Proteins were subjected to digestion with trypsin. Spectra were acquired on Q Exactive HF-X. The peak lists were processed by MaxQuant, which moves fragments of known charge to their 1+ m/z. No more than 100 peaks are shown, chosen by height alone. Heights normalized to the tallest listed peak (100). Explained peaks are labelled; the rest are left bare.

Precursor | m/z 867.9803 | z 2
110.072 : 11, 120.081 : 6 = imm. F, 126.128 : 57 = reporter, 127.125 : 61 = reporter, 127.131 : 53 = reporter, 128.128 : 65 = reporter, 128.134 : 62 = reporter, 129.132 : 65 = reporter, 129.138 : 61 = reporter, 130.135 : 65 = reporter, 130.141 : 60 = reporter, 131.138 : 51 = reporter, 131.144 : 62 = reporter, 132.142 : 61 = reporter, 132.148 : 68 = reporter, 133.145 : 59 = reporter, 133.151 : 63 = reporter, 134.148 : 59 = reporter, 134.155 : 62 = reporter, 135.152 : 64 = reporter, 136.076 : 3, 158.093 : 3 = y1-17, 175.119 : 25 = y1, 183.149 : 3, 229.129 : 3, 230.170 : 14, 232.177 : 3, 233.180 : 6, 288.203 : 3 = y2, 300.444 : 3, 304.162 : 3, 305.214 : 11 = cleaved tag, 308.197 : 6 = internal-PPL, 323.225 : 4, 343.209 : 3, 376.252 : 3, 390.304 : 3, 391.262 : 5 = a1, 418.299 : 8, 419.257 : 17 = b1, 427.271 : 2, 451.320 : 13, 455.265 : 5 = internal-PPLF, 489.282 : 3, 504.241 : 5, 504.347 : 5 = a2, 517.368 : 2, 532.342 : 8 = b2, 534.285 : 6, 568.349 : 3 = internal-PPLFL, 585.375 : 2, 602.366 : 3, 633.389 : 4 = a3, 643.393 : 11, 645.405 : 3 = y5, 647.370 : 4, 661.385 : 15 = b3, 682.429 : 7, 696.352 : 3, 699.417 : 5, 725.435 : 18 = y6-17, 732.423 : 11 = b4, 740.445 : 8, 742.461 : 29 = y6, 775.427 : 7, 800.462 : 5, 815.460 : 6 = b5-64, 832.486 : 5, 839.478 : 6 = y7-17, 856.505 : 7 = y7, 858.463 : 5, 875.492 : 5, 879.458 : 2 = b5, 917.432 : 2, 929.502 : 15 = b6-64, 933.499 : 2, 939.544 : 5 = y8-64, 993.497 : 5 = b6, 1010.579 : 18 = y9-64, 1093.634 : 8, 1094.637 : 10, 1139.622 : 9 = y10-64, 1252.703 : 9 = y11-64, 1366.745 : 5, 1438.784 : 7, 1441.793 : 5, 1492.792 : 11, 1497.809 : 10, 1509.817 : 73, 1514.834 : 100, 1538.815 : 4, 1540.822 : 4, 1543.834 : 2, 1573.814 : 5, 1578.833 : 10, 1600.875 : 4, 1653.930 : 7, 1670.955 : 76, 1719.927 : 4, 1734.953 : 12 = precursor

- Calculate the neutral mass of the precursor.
  Subtract 1.00728 from the m/z and multiply the result by 2: 1733.946 Da.

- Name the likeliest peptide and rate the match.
  [TMTpro]-NLEAM[Oxidation]NPPLFLR [confident, 99%]